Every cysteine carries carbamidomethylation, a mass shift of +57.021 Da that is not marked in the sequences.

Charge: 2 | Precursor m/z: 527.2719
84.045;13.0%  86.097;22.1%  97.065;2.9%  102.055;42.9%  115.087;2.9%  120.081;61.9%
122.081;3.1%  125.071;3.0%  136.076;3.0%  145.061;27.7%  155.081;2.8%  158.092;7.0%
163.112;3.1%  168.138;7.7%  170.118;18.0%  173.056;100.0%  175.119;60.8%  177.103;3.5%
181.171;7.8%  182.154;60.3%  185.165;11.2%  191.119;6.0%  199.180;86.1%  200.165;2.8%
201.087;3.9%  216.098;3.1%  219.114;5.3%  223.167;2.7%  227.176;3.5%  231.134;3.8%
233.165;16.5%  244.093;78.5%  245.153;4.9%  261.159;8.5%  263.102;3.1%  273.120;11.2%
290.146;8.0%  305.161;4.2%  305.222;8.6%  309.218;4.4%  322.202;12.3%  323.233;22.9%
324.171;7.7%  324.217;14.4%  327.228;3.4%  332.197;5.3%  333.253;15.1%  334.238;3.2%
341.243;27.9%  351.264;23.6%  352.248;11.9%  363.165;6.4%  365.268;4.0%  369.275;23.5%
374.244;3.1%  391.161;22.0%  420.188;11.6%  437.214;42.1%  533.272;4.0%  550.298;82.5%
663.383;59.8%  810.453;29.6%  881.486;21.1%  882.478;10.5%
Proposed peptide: [Carbamyl]-EAFLLFDR
Confidence: highly likely
Modifications: carbamylation on the N-terminus
Chemical formula: C49H72N12O14
Monoisotopic mass: 1052.5291 Da
Intensity explained: 71%
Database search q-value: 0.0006
Neutral mass: 1052.529 Da
Residues whose order the peaks leave open: none
Marked peaks: Imm-E-H2O = 84.045 | Imm-L/I = 86.097 | Imm-E = 102.055 | Imm-F = 120.081 | a1 = 145.061 | y1-NH3 = 158.092 | b1 = 173.056 | y1 = 175.119 | AF-CO internal = 191.119 | LL-CO internal = 199.180 | a2 = 216.098 | AF internal = 219.114 | LL internal = 227.176 | FL-CO internal = 233.165 | b2 = 244.093 | FL internal = 261.159 | FD internal = 263.102 | y2-NH3 = 273.120 | y2 = 290.146 | y5 2+ = 332.197 | a3 = 363.165 | FLL internal = 374.244 | b3 = 391.161 | y3-NH3 = 420.188 | y3 = 437.214 | y4-NH3 = 533.272 | y4 = 550.298 | y5 = 663.383 | y6 = 810.453 | y7 = 881.486

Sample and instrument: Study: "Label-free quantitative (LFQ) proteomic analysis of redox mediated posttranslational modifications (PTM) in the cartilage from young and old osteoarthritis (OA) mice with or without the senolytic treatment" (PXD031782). The material is from Mus musculus. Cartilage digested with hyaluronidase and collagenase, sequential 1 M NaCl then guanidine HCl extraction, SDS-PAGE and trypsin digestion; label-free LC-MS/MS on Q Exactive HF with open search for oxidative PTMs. Sample conditions: strain: C57BL/6; material: knee joint cartilage; health: osteoarthritis (anterior cruciate ligament transection). Digested with trypsin. The peptides were measured on Q Exactive HF.